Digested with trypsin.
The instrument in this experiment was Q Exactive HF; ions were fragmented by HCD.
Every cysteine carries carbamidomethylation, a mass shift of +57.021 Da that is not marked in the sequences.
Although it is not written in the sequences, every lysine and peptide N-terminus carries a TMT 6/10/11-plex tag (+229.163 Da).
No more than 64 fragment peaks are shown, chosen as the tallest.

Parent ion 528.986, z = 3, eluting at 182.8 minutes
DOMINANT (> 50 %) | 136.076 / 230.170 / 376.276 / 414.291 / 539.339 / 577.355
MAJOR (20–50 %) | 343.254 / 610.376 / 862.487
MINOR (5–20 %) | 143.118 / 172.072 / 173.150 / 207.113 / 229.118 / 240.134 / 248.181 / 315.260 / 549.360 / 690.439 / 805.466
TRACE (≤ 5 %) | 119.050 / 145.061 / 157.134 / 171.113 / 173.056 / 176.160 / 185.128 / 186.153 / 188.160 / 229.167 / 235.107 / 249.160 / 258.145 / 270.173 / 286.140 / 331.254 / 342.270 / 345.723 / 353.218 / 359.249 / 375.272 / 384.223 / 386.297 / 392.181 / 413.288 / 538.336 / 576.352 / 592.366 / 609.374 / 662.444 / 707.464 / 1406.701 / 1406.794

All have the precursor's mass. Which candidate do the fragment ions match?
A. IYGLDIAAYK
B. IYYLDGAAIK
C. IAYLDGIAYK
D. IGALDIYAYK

Answer: C
Totals of matched b and y ions: 5 for A, 2 for B, 10 for C and 5 for D.

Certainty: 0.99
Annotation: 376.28 (y1), 539.34 (y2), 270.17 (y2^2), 610.38 (y3), 343.25 (b1), 414.29 (b2), 577.36 (b3), 690.44 (b4), 805.47 (b5), 862.49 (b6), 359.25 (y1-NH3), 592.37 (y3-H2O), 315.26 (a1), 386.30 (a2), 549.36 (a3), 662.44 (a4), 143.12 (GI-CO internal), 145.06 (DG-CO internal), 157.13 (IA-CO internal), 171.11 (GI internal), 173.06 (DG internal), 185.13 (IA internal), 207.11 (AY-CO internal), 229.12 (LD internal), 235.11 (AY internal), 286.14 (LDG internal), 392.18 (YLD internal), 136.08 (immonium Y), 230.17 (intact tag)